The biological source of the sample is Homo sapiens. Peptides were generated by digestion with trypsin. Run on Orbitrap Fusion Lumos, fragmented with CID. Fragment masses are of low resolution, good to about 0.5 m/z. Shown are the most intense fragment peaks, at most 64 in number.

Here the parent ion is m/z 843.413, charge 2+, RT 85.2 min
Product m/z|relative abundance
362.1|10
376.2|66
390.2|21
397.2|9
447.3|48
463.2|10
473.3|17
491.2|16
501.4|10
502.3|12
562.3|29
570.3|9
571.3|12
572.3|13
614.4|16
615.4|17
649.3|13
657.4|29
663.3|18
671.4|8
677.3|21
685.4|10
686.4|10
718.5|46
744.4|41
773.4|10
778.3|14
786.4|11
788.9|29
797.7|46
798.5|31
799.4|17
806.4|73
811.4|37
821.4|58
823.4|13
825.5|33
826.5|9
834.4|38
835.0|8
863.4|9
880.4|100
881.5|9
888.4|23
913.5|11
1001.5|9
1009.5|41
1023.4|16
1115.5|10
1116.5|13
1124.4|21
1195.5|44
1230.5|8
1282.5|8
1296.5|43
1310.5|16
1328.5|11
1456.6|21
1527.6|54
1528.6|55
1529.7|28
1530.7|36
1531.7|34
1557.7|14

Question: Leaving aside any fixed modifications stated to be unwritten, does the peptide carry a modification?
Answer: Yes. The peptide carries the following: a TMT 6/10/11-plex tag on the N-terminus, carbamidomethylation on C1, carbamidomethylation on C6 and a TMT 6/10/11-plex tag on K9.

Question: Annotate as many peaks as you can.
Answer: y1 +K[TMT6plex] = 376.2, y2 +W = 562.3, y3 +T = 663.3, y4 +C[Carbamidomethyl] = 823.4, y5 +G = 880.4, y6 +E = 1009.5, y7 +W = 1195.5, y8 +T = 1296.5, b1 +[TMT6plex]-C[Carbamidomethyl] = 390.2, b2 +T = 491.2, b3 +W = 677.3, b4 +E = 806.4, b5 +G = 863.4, b6 +C[Carbamidomethyl] = 1023.4, b7 +T = 1124.4, b8 +W = 1310.5, b2-H2O = 473.3, a1 = 362.1, a2 = 463.2, a3 = 649.3, a8 = 1282.5, p-H2O 2+ = 834.4, y5 isotope = 881.5

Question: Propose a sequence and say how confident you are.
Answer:
1. [TMT6plex]-C[Carbamidomethyl]TWEGC[Carbamidomethyl]TWK[TMT6plex]	near certain, 99%

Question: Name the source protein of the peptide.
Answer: Krueppel-like factor 3 (KLF3, P57682), residues 292 to 300; number of other genes with the same peptide: 1.

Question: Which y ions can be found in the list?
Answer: y1, y2, y3, y4, y5, y6, y7 and y8.